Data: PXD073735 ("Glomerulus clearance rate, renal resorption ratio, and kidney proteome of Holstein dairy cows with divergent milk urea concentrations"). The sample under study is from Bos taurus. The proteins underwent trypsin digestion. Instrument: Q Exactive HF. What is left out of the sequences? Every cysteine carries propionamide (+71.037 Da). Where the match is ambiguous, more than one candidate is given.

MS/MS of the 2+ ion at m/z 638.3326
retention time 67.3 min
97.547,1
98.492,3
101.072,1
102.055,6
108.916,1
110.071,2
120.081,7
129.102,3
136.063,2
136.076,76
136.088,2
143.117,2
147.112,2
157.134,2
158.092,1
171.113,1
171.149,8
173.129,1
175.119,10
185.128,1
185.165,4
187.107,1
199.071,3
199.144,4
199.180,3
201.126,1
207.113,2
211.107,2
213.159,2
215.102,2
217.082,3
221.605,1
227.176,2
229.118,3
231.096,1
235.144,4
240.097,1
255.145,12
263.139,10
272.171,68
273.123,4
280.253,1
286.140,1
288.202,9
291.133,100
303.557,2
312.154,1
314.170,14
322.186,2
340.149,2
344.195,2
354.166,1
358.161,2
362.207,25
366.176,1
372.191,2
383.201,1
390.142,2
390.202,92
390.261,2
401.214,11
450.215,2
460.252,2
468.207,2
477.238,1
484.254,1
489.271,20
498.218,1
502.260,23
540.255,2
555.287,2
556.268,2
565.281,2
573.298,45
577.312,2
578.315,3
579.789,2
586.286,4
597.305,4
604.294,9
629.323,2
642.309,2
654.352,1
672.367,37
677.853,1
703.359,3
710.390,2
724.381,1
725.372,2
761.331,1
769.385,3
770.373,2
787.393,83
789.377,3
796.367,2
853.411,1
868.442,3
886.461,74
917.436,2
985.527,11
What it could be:
1. (+27.99)-VYVVDVATEPR (fairly high, 90%)
Mods: formylation on the N-terminus
Calculated monoisotopic mass: 1274.6507 Da
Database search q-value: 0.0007
Protein match: Methanethiol oxidase (SELENBP1, Q2KJ32)
Marked peaks: imm. E (102.06), imm. Y (136.08), VA-CO internal (143.12), y1-NH3 (158.09), VA internal (171.11), VV-CO internal (171.15), y1 (175.12), VD-CO internal (187.11), VV internal (199.14), VD internal (215.10), TE internal (231.10), y2-NH3 (255.15), a2 (263.14), y2 (272.17), b2-H2O (273.12), DVA internal (286.14), b2 (291.13), VVD internal (314.17), a3 (362.21), b3-H2O (372.19), y3-H2O (383.20), b3 (390.20), y3 (401.21), y4-H2O (484.25), b4 (489.27), y4 (502.26), y5-H2O (555.29), y5-NH3 (556.27), y5 (573.30), b5-H2O (586.29), b5 (604.29), prec-H2O^2 (629.32), y6-H2O (654.35), y6 (672.37), b6 (703.36), y7-H2O (769.39), y7-NH3 (770.37), y7 (787.39), y8-H2O (868.44), y8 (886.46), y9 (985.53)